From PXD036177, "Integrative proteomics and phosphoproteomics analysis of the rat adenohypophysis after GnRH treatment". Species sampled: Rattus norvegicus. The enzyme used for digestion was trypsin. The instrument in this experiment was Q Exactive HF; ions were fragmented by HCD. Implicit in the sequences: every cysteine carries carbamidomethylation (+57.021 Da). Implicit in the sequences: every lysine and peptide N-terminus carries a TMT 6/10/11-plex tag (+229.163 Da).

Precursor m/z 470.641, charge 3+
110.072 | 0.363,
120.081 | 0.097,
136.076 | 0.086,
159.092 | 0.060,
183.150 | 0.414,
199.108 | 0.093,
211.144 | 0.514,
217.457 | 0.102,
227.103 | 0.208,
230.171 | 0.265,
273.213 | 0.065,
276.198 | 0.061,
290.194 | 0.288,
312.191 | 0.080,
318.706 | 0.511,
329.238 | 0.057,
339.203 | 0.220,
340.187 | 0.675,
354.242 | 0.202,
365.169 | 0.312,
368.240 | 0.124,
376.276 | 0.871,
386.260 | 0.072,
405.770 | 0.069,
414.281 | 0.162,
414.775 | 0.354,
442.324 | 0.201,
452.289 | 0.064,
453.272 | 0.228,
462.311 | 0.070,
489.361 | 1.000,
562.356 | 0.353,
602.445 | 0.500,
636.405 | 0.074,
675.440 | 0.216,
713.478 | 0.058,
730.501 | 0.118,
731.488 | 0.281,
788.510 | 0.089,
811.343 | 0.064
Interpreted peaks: 110.072 is immonium H, 159.092 is immonium W, 230.171 is intact tag, 290.194 is b3++, 318.706 is b4++, 329.238 is b1+, 368.240 is b5++, 376.276 is y1+, 442.324 is b2+, 562.356 is y2+, 636.405 is b4+, 675.440 is y3+
Assignment: VLHGVLWK - 99%
PTMs: only the fixed ones
Intensity explained: 35%
Backbone bonds with an ion: 7 of 7
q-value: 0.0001
Protein: tRNA (uracil-5-)-methyltransferase homolog A (Trmt2a, A6JSH8)
Residues: 119-126
Protein's organism: Rattus norvegicus
Measured neutral mass: 1408.901 Da
Order not fixed by the main ion series: none